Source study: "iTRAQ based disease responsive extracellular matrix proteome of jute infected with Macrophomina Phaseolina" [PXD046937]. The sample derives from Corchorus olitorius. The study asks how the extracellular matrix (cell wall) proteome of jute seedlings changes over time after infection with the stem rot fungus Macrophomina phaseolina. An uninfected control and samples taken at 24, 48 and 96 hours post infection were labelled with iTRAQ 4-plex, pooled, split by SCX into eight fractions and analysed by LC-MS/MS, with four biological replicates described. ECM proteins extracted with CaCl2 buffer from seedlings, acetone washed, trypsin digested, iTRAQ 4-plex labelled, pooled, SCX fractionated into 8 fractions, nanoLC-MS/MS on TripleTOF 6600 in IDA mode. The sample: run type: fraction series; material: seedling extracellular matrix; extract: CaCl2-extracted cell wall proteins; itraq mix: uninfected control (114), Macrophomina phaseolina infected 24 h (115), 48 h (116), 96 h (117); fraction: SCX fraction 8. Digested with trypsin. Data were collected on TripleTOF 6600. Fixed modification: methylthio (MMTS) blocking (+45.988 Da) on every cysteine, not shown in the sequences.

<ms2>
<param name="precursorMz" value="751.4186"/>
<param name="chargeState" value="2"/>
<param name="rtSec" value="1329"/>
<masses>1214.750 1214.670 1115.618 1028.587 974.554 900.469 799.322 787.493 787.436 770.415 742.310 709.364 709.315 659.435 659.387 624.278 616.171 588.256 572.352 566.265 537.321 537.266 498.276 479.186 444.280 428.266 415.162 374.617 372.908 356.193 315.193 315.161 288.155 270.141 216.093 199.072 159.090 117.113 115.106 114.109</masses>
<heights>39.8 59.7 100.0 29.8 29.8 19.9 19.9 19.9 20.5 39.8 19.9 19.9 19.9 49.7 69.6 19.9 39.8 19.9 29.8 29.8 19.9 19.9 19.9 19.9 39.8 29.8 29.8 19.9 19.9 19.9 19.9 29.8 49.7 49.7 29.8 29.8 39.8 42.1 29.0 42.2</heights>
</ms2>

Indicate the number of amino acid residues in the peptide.
14 amino acid residues.

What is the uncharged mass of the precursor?
The neutral mass is 1500.823 Da, from (m/z − 1.00728) × 2.

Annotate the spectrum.
b3-H2O 270.14 | b3 288.16 | int. VSQ 315.16 | y4 444.28 | y5 572.35 | y6 659.39 | y7-NH3 770.42 | y7 787.44 | y9 1028.59 | y10 1115.62 | y11 1214.67

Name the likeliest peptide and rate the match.
SSIVSQLQSQGLVR, confident

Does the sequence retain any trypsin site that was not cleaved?
No site was missed.

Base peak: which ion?
Peak at m/z 1115.618, assigned y10: the last 10 residues (SQLQSQGLVR), charge 1+.